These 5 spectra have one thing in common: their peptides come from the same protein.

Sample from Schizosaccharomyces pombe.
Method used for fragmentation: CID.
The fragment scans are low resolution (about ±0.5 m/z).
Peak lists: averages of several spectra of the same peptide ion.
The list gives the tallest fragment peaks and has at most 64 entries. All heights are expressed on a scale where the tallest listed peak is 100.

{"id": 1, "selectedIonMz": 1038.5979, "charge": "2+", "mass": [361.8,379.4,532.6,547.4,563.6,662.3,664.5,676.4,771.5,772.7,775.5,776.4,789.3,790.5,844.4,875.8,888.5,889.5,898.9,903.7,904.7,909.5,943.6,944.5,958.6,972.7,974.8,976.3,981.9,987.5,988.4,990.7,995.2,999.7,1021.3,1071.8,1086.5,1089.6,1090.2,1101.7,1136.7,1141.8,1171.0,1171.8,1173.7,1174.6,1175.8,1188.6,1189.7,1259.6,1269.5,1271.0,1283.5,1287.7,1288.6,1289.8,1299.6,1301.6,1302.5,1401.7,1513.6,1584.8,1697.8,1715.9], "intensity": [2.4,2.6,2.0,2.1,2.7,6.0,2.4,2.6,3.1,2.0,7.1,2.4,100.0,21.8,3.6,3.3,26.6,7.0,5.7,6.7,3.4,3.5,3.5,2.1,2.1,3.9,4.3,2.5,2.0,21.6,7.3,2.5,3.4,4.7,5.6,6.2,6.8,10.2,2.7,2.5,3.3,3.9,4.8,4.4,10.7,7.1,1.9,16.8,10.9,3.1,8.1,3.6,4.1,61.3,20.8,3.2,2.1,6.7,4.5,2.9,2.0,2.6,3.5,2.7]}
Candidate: LPPAIALVQSVVVPC(+57.02)GITNK (very strong)
Peak annotations:
y7 789.3
y8 888.5
y9 987.5
y10 1086.5
y11 1173.7
y12 1301.6
b7 676.4
b8 775.5
b11 1089.6
b12 1188.6
b13 1287.7
b8 isotope 776.4
y8 isotope 889.5
y9 isotope 988.4
y11 isotope 1174.6
b12 isotope 1189.7
b13 isotope 1288.6
y12 isotope 1302.5

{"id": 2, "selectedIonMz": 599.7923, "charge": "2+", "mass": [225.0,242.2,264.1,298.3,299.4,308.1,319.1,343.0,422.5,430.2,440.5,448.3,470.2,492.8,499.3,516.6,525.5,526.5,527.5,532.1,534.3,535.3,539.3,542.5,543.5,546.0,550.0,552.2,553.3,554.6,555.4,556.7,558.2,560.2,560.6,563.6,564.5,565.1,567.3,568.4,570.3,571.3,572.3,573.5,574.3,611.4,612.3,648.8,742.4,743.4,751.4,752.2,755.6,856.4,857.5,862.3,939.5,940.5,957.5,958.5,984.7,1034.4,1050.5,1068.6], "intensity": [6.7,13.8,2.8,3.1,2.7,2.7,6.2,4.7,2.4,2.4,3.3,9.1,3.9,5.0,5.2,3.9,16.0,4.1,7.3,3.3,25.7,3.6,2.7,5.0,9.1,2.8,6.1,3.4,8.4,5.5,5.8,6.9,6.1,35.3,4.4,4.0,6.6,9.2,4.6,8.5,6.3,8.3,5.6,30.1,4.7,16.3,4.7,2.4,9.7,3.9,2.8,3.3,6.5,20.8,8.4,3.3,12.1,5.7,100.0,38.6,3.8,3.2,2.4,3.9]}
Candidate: IQTNMYETAK (very strong)
Peak annotations:
y3 319.1
y4 448.3
y5 611.4
y6 742.4
y7 856.4
y8 957.5
y9++ 543.5
b2 242.2
b6 751.4
y4-H2O 430.2
y8-H2O 939.5
y9-NH3 1068.6
y9-H2O++ 534.3
b5-H2O 570.3
b5-NH3 571.3
y5 isotope 612.3
y6 isotope 743.4
y7 isotope 857.5
y8 isotope 958.5

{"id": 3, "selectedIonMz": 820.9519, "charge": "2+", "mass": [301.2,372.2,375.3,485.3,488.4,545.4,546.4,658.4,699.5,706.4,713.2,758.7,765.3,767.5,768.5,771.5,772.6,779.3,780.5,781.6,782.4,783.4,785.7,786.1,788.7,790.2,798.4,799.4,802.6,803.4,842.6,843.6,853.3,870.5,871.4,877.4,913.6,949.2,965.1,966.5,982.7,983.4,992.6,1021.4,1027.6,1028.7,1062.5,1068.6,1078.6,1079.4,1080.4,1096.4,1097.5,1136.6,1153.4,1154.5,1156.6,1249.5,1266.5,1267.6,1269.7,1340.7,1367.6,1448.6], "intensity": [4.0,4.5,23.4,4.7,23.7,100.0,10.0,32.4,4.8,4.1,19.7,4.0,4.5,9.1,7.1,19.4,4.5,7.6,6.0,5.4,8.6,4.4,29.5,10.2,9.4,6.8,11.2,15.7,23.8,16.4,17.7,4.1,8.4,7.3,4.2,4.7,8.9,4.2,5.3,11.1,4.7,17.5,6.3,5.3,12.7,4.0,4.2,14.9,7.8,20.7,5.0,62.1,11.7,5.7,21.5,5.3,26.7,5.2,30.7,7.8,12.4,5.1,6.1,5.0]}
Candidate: NDAAIENAALIGITVR (very strong)
Peak annotations:
y3 375.3
y4 488.4
y5 545.4
y6 658.4
y7 771.5
y8 842.6
y9 913.6
y10 1027.6
y11 1156.6
y12 1269.7
y13 1340.7
y14++ 706.4
b3 301.2
b4 372.2
b5 485.3
b8 799.4
b9 870.5
b10 983.4
b11 1096.4
b12 1153.4
b13 1266.5
b14 1367.6
b8-NH3 782.4
b9-NH3 853.3
b10-NH3 966.5
b11-H2O 1078.6
b11-NH3 1079.4
b12-NH3 1136.6
b13-NH3 1249.5
a11 1068.6
y5 isotope 546.4
y7 isotope 772.6
b8-NH3 isotope 783.4
y8 isotope 843.6
b9 isotope 871.4
y10 isotope 1028.7
b11-NH3 isotope 1080.4
b11 isotope 1097.5
b12 isotope 1154.5
b13 isotope 1267.6

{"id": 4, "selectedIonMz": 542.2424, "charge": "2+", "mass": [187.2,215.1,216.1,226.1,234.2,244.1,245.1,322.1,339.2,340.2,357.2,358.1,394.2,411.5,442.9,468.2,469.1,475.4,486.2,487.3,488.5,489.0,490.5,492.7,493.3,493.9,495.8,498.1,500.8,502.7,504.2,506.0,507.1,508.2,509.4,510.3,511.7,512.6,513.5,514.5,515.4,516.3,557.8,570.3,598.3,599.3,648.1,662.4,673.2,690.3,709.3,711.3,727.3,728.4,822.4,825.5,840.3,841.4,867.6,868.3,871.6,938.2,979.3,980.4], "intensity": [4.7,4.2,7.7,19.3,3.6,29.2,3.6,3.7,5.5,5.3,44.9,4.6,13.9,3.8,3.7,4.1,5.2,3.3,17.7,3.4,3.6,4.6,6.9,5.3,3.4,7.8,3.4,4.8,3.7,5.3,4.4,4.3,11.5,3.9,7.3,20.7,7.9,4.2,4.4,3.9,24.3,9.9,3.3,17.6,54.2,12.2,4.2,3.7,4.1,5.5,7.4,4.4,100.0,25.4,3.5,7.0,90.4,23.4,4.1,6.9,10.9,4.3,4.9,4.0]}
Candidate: NEIEGFC(+57.02)SK (very strong)
Peak annotations:
y2 234.2
y3 394.2
y5 598.3
y6 727.3
y7 840.3
b2 244.1
b3 357.2
b4 486.2
b6 690.3
y6-H2O 709.3
b2-H2O 226.1
b3-H2O 339.2
b4-H2O 468.2
b4-NH3 469.1
b6-NH3 673.2
b3 isotope 358.1
b4 isotope 487.3
y5 isotope 599.3
y6 isotope 728.4
y7 isotope 841.4

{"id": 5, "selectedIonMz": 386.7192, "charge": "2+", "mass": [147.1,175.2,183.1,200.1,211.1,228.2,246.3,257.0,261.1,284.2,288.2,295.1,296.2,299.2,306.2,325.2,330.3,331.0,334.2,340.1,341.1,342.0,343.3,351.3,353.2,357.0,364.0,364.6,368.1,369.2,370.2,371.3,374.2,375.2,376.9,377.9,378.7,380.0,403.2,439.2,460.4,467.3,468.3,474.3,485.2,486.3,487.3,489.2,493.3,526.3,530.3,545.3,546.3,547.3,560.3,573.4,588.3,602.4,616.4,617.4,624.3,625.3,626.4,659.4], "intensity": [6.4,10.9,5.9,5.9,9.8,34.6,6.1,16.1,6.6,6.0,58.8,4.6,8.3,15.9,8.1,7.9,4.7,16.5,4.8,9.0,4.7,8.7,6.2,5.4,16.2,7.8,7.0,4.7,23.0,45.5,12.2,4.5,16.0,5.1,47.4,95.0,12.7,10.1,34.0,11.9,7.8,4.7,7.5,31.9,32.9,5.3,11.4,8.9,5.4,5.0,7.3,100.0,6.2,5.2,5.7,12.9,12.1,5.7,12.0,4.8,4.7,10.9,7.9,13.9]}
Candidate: LNAADIR (very strong)
Peak annotations:
y1 175.2
y2 288.2
y3 403.2
y4 474.3
y5 545.3
y6 659.4
b2 228.2
b3 299.2
b5 485.2
b2-NH3 211.1
b4-NH3 353.2
b5-H2O 467.3
b5-NH3 468.3
a2 200.1
parent-H2O++ 377.9
b5 isotope 486.3
y5 isotope 546.3

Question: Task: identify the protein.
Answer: Putative proline--tRNA ligase C19C7.06 (prs1, O60155).

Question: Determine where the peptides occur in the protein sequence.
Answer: NDAAIENAALIGITVR (195-210), LPPAIALVQSVVVPCGITNK (492-511), NEIEGFCSK (518-526), LNAADIR (531-537), IQTNMYETAK (604-613).

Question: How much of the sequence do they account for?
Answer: 9% of the sequence (62 out of 716 residues).